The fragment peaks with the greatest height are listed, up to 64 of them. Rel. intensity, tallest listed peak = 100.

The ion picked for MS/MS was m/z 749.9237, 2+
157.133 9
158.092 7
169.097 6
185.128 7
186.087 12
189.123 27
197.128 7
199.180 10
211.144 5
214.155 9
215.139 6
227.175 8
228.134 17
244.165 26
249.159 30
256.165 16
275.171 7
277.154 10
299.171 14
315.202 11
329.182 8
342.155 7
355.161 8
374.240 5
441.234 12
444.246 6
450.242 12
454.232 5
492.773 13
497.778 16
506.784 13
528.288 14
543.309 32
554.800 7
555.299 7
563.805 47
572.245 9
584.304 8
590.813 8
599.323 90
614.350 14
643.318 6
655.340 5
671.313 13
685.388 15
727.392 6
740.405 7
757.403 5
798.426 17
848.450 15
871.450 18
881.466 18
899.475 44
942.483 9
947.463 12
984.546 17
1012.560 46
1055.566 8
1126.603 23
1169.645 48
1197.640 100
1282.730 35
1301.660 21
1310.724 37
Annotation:
m/z 189.123: y2 +IG
m/z 256.165: b3 +AAI
m/z 543.309: b5 +MR
m/z 727.392: b7 +PS
m/z 798.426: b8 +A
m/z 899.475: b9 +T
m/z 450.242: b9++
m/z 1012.560: b10 +L
m/z 506.784: b10++
m/z 1126.603: b11 +N
m/z 563.805: b11++
m/z 1197.640: b12 +A
m/z 599.323: b12++
m/z 1310.724: b13 +I
m/z 881.466: b9-H2O
m/z 441.234: b9-H2O++
m/z 497.778: b10-H2O++
m/z 554.800: b11-H2O++
m/z 590.813: b12-NH3++
m/z 1169.645: a12
m/z 1282.730: a13
m/z 157.133: int. AI-CO
m/z 158.092: int. NA-CO
m/z 185.128: int. AI
m/z 186.087: int. NA
m/z 197.128: int. TL-H2O
m/z 199.180: int. II-CO
m/z 215.139: int. TL
m/z 227.175: int. II
m/z 228.134: int. LN
m/z 299.171: int. LNA
m/z 329.182: int. TLN
m/z 584.304: int. PSATLN
m/z 555.299: b11-H2O++ isotope
Top candidate: AAIMRPSATLNAIIG, near certain, 99%
PTMs: none | Precursor mass error: -0.6 ppm | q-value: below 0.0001 | Source protein: Isocitrate dehydrogenase [NADP] (icd, Q5LKR6) | Protein positions: 723-737 | Residues the ladder does not order: A1-I3, M4-R5, P6-S7, I14-G15
Another precursor seems to contribute: LYTEGFHVPAGEVYAAVEAPK (3+, m/z 750.05): y2 244.165, b2 277.154, y3 315.202, y4 444.246, y6 614.350, y7 685.388, y8 848.450, b8 947.463

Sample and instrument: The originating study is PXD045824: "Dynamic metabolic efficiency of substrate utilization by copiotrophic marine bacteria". The study's record names Alteromonas macleodii and Ruegeria pomeroyi DSS-3. Sample conditions: strain: DSS-3; material: cells; medium: glucose + acetate. Cleavage enzyme: trypsin. The experiment used Orbitrap Fusion as its mass spectrometer.